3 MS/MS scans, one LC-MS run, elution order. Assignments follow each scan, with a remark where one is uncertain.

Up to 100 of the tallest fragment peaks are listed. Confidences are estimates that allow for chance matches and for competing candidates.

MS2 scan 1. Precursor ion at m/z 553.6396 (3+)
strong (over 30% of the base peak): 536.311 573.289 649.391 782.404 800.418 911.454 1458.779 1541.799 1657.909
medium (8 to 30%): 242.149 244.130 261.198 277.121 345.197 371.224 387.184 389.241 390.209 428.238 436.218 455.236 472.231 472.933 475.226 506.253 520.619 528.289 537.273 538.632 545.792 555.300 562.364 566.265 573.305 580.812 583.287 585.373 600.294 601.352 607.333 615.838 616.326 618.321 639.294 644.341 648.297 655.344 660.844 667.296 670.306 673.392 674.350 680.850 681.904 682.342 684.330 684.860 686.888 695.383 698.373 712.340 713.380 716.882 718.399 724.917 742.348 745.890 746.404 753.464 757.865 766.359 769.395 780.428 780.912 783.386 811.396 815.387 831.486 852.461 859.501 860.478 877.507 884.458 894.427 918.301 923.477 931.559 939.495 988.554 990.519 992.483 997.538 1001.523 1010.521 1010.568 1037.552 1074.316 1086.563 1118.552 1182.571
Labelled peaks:
m/z 389.241: y_3 +EIK
m/z 536.311: y_4 +F
m/z 649.391: y_5 +I
m/z 746.404: y_6 +N[Ammonia-loss]
m/z 859.501: y_7 +I
m/z 1458.779: y_12
m/z 780.428: y_13 2+ +T
m/z 520.619: y_13 3+
m/z 573.289: b_5
m/z 800.418: b_7 +VQ
m/z 1010.521: b_9 +IN[Ammonia-loss]
m/z 371.224: y_3-H2O
m/z 1541.799: y_13-H2O
m/z 782.404: b_7-H2O
m/z 783.386: b_7-NH3
Top candidate: VTDKEVQIN[Ammonia-loss]IFEIK
Chance of being right: 75%
Other contenders: another sequence or form [25%]

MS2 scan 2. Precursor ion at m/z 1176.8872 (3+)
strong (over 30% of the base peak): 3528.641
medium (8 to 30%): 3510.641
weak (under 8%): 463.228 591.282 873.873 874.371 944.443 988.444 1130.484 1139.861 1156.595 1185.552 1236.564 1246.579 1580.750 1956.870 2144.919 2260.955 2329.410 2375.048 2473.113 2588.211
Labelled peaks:
m/z 463.228: y_5
m/z 591.282: y_6 +Q
m/z 873.873: y_18 2+
m/z 1956.870: y_20 +PI
m/z 2144.919: y_22 +GM
m/z 1130.484: y_23 2+ +D
m/z 1236.564: y_25 2+ +VI
m/z 944.443: b_9
m/z 1156.595: b_11 +IV
m/z 3528.641: precursor
m/z 874.371: y_18 2+ iso1
Top candidate: AIGQSNEMLIVIDGMPINNGNNT[Dehydrated]NDGTTAQSSGGR
Chance of being right: 10%
Other contenders: AIGQSNEMLIVIDGMPINNGNNTNDGT[Dehydrated]TAQSSGGR [10%]; AIGQSNEMLIVIDGMPINNGNNTNDGTT[Dehydrated]AQSSGGR [10%]; AIGQSNEMLIVIDGMPINNGNNTND[Dehydrated]GTTAQSSGGR [5%]; another sequence or form [65%]

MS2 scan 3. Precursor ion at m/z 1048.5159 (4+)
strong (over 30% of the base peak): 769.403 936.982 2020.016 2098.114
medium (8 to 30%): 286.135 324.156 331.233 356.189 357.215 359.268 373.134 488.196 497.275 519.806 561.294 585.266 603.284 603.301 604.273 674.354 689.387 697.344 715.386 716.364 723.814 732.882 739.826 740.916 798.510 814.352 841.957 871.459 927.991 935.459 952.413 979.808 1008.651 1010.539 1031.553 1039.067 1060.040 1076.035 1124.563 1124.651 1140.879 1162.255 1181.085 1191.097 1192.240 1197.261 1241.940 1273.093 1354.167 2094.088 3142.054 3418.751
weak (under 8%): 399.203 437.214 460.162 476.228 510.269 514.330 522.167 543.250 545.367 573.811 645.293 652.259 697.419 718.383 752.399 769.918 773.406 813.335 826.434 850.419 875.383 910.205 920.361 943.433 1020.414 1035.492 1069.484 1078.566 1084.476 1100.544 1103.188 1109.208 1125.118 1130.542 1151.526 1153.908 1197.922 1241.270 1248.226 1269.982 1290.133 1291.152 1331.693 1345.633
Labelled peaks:
m/z 331.233: y_3 +LAK
m/z 769.403: y_15 2+
m/z 936.982: y_18 2+ +YTA
m/z 2020.016: y_19 +F
m/z 1060.040: y_20 2+ +V
m/z 1124.563: y_21 2+ +E
m/z 1035.492: y_29 3+
m/z 286.135: b_3 +N[Deamidated]GL
m/z 603.284: b_6 +VSM
m/z 716.364: b_7 +L
m/z 514.330: y_5-NH3
m/z 697.419: y_7-H2O
m/z 585.266: b_6-H2O
m/z 357.215: internal-GLVS
m/z 373.134: internal-NEE
Top candidate: N[Deamidated]GLVSMLGVTNGNLNQSNEEVFYTAGPNTNTTHSPSILAK
Chance of being right: 85%
Other contenders: another sequence or form [15%]
Molecular formula: C179H284N50O64S
Monoisotopic mass: 4190.0226 Da
Precursor error: +2.8 ppm

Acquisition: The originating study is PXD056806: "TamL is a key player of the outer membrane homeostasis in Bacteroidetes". The sample comes from Flavobacterium johnsoniae. Experimental condition: medium: CYE medium. Proteins were digested with trypsin. Acquired on timsTOF Pro.